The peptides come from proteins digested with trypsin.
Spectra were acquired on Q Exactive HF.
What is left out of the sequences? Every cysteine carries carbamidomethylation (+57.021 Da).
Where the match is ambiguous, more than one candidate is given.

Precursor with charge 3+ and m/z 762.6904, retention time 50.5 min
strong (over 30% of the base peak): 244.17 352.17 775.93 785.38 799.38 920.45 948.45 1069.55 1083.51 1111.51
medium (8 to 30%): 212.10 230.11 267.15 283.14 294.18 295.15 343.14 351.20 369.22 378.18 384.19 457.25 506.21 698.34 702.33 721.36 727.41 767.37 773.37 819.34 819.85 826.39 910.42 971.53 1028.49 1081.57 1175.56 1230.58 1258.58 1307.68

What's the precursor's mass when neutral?
(m/z − 1.00728) × 3 = 2285.049 Da.

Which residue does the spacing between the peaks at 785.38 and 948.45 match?
The gap equals 163.07 and corresponds to tyrosine (Y), which has a residue mass of 163.06.

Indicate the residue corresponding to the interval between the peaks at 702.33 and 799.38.
The separation is 97.05, consistent with proline (P) at residue mass 97.05.

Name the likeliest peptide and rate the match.
DRPVTESYYFTQPNMYFK (0.99)

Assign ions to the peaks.
y_6 = 799.38 | b_8 = 948.45 | b_9 = 1111.51 | b_3-NH3 = 352.17 | b_7 = 785.38 | a_8 = 920.45 | a_9 = 1083.51 | y_8 = 1028.49 | PN internal = 212.10 | y_7-NH3 = 910.42 | PNM internal = 343.14 | b_7-H2O = 767.37 | y_2 = 294.18 | b_6 = 698.34 | y_3 = 457.25 | PNMY internal = 506.21 | a_10 = 1230.58 | y_9 = 1175.56 | TQ internal = 230.11 | b_10 = 1258.58 | b_7-H2O²⁺ = 384.19 | y_5 = 702.33

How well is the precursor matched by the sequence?
Theoretical m/z 762.6894; mass error +1.3 ppm.

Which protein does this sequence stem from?
Arylphorin-like (LOC113516215, A0ABM3N0F0), residues 657 to 674.

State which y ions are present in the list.
y2, y3, y5, y6, y8 and y9.